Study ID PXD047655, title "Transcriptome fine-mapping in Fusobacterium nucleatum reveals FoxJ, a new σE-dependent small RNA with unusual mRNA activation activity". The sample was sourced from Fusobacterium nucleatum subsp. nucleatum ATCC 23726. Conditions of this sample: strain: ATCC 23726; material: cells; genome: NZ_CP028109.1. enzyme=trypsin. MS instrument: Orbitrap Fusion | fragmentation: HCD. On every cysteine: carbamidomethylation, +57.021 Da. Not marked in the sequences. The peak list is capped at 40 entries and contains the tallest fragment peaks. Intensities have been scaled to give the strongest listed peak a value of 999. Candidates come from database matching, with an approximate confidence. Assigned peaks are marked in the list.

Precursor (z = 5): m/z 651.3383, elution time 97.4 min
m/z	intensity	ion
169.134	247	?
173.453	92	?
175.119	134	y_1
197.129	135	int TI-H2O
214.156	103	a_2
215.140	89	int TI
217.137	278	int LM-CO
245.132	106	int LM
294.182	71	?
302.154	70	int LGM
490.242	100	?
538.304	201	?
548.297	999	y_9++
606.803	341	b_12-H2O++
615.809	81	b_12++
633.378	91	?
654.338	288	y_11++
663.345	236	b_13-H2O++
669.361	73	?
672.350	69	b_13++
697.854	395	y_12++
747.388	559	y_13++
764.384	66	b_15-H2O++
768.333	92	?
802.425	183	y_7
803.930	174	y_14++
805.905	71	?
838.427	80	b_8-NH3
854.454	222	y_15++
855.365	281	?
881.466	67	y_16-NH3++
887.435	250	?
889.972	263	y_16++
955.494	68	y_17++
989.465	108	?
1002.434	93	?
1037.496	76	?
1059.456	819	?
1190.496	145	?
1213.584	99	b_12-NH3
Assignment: QLGMTRPAFGGNLMATIVSPDHRPQMATVR (prob. 90%)
Mods: none | Theoretical neutral mass: 3251.6478 Da | Error: +2.2 ppm | Bonds covered: 11 of 29 | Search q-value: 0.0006 | Protein match: Electron transfer flavoprotein FAD-binding domain protein (etfA, D5RDU7) | Taxon: Fusobacterium nucleatum | Measured neutral mass: 3251.655 Da | Order not fixed by the main ion series: Q1-N12, P20-D21, H22-R23, P24-V29